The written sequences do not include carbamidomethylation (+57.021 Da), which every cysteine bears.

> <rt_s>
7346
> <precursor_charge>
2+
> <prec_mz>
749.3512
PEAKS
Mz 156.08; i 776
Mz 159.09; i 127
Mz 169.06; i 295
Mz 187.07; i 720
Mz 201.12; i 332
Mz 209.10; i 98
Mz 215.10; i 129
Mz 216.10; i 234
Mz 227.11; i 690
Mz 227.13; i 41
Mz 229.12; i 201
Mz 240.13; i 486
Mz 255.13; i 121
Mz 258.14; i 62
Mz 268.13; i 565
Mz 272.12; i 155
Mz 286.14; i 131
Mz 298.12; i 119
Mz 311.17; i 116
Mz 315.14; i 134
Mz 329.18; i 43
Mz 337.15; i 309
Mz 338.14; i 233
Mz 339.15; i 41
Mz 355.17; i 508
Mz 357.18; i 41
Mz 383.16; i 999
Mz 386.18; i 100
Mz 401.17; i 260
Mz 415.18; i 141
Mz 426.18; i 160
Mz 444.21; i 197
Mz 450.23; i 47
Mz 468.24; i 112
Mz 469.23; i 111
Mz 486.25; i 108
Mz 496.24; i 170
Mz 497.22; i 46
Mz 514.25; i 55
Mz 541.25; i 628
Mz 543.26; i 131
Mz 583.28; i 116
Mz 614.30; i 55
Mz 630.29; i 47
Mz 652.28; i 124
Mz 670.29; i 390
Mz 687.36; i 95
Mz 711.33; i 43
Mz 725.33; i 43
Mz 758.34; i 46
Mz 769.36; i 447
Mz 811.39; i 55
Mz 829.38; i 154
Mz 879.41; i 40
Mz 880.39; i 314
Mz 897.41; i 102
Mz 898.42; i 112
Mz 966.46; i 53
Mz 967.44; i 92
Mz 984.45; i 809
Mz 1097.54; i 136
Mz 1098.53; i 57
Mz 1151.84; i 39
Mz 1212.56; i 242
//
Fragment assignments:
| m/z | ion |
|---|---|
| 156.08 | y1 |
| 159.09 | imm W |
| 169.06 | b2-H2O |
| 187.07 | b2 |
| 201.12 | internal LS |
| 209.10 | y2-H2O |
| 215.10 | internal VD |
| 216.10 | internal SQ |
| 227.11 | y2 |
| 229.12 | internal DL |
| 258.14 | a3 |
| 268.13 | b3-H2O |
| 272.12 | internal GVD |
| 286.14 | b3 |
| 311.17 | internal LSQ-H2O |
| 315.14 | internal WQ |
| 329.18 | internal LSQ |
| 338.14 | y3-NH3 |
| 355.17 | y3 |
| 357.18 | internal QVE |
| 383.16 | b4-H2O |
| 401.17 | b4 |
| 444.21 | internal DLSQ |
| 486.25 | a5 |
| 496.24 | b5-H2O |
| 514.25 | b5 |
| 541.25 | y4 |
| 583.28 | b6-H2O |
| 652.28 | y5-H2O |
| 670.29 | y5 |
| 711.33 | b7-H2O |
| 769.36 | y6 |
| 879.41 | y7-H2O |
| 880.39 | y7-NH3 |
| 897.41 | y7 |
| 898.42 | y7 M+1 |
| 984.45 | y8 |
| 1097.54 | y9 |
| 1212.56 | y10 |
Candidate: EGVDLSQVEWQAH
Match confidence: firm
Alternative assignments: none in contention
Molecular formula: C65H96N18O23 | Error: -1.2 ppm | Matched intensity: 80% | Protein: Cysteine desulfurase IscS (iscS, Q9HXI8) | Protein positions: 392-404 | Protein's organism: Pseudomonas aeruginosa

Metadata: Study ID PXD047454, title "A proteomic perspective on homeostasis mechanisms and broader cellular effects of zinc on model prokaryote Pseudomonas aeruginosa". Taxon: Pseudomonas aeruginosa PAO1. Recorded for this sample: material: cells; medium: M9 minimal medium; time: 16 h (mid-log phase). Proteins were digested with trypsin. Note that the instrument was Q Exactive.